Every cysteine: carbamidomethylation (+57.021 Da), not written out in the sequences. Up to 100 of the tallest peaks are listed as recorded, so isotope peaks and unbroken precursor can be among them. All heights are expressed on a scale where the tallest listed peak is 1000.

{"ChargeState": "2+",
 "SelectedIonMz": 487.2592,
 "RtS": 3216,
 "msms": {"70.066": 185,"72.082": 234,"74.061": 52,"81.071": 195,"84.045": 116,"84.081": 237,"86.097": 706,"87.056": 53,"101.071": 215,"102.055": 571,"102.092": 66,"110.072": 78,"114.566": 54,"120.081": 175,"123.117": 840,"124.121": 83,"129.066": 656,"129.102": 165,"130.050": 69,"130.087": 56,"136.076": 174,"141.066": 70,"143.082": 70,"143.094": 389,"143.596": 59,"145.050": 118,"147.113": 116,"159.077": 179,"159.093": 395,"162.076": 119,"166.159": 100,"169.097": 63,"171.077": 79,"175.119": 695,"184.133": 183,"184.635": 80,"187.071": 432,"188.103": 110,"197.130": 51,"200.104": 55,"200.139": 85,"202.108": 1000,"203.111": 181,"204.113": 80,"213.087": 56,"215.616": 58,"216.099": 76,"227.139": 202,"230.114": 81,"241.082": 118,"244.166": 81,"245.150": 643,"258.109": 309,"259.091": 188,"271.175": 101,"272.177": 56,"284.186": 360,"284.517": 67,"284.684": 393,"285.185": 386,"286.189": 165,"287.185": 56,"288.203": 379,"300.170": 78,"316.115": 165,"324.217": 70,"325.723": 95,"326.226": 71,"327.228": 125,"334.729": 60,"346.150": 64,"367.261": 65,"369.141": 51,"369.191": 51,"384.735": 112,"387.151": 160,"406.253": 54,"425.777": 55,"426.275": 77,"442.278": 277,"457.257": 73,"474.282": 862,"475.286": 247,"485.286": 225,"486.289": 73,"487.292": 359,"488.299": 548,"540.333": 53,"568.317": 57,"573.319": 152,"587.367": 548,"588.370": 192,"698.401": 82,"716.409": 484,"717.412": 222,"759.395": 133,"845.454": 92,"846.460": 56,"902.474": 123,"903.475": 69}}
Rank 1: AGEEIWLR
Est. probability: 0.99
Modified residues: none; Formula: C44H68N12O13; Theoretical neutral mass: 972.5029 Da; Precursor error: +1.0 ppm; Backbone bonds with an ion: 7 of 7; Species: Ectocarpus siliculosus
Fragment annotation:
175.119	y1
288.203	y2
474.282	y3
587.367	y4
716.409	y5
845.454	y6
902.474	y7
129.066	b2
258.109	b3
387.151	b4
271.175	y2-NH3
457.257	y3-NH3
698.401	y5-H2O
369.141	b4-H2O
101.071	a2
230.114	a3
316.115	internal GEE
84.045	imm E-H2O
86.097	imm L/I
102.055	imm E
159.093	imm W
475.286	y3 isotope
588.370	y4 isotope
717.412	y5 isotope
846.460	y6 isotope
903.475	y7 isotope

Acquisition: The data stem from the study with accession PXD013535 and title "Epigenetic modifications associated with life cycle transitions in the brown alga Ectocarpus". Material from Ectocarpus siliculosus was analysed. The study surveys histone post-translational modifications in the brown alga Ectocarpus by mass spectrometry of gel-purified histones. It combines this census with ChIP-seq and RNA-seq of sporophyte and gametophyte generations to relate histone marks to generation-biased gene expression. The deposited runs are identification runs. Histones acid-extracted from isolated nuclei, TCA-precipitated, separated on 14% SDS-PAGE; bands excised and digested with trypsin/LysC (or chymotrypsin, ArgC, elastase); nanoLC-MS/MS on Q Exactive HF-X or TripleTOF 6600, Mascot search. Conditions of this sample: strain: Ec32; material: histones from isolated nuclei; extract: acid-extracted histones, SDS-PAGE gel band, protease digest. The digesting enzyme was trypsin. The peptide ions were fragmented by HCD; the mass spectrometer was Q Exactive HF-X.